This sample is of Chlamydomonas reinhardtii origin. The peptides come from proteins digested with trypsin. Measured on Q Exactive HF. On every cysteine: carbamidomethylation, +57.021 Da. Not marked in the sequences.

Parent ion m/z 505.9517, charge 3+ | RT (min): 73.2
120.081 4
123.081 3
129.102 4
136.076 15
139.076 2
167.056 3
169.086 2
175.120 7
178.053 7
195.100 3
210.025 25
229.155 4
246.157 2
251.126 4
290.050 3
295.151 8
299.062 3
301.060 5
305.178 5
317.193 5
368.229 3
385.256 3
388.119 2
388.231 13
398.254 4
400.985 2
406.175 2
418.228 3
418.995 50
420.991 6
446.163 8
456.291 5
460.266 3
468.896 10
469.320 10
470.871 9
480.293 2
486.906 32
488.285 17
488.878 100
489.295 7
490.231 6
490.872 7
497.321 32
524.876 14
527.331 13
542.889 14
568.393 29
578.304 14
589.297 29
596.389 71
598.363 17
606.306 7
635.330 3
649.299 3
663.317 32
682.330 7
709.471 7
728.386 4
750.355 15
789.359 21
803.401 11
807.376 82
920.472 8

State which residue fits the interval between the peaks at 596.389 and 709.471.
The two peaks differ by 113.082; this matches leucine or isoleucine (L/I), residue mass 113.084.

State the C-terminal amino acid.
R = arginine.

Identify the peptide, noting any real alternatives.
{"QRLVVLGSGW[+31.9898]AAAR": "90%"}

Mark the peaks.
y(1)+ +R 175.120; y(2)+ +A 246.157; y(3)+ +A 317.193; y(4)+ +A 388.231; y(5)+ +W[+31.9898] 606.306; y(6)+ +G 663.317; y(7)+ +S 750.355; y(8)+ +G 807.376; b(3)+ +QRL 398.254; b(4)+ +V 497.321; b(5)+ +V 596.389; b(6)+ +L 709.471; y(8)-H2O+ 789.359; b(4)-NH3+ 480.293; a(5)+ 568.393

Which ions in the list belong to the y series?
y1, y2, y3, y4, y5, y6, y7 and y8.

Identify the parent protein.
NADH:ubiquinone reductase (non-electrogenic) (CHLRE_16g691552v5, A0A2K3CWA6), residues 70 to 83.